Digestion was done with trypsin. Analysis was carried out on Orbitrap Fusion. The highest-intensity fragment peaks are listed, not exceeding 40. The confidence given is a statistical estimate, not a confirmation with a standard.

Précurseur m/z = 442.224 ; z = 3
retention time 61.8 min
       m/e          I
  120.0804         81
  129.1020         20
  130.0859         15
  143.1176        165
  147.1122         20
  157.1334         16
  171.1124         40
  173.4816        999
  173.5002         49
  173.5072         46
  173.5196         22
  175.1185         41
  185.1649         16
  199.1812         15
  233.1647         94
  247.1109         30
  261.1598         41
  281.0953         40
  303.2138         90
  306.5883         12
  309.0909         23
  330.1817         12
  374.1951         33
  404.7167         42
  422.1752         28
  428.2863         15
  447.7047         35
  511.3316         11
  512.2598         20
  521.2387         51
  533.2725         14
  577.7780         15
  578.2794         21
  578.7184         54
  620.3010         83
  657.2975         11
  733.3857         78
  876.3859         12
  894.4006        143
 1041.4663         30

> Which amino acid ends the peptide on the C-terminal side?
It is arginine (R).

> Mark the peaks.
120.08,Imm-F
143.12,a(2)
171.11,b(2)
175.12,y(1)
303.21,y(2)
422.18,int(LFC[+58.0055])
447.70,y(7)²⁺
521.24,y(8)²⁺
533.27,y(4)
577.78,y(9)²⁺
578.28,y(9)²⁺ iso1
620.30,y(5)
733.39,y(6)
876.39,y(7)-H2O
894.40,y(7)
1041.47,y(8)

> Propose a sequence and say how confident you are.
AVLFC[+58.0055]LSDDKR, probability 99%

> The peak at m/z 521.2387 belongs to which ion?
The signal at m/z 521.2387 corresponds to y(8)²⁺, namely the last 8 residues (FCLSDDKR), charge 2+.

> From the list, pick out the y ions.
y1, y2, y4, y5, y6, y7, y8 and y9.

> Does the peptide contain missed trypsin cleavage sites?
Total missed: 1 (after K10).

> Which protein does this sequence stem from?
Cofilin-2 (CFL2, Q5G6V9), residues 35 to 45.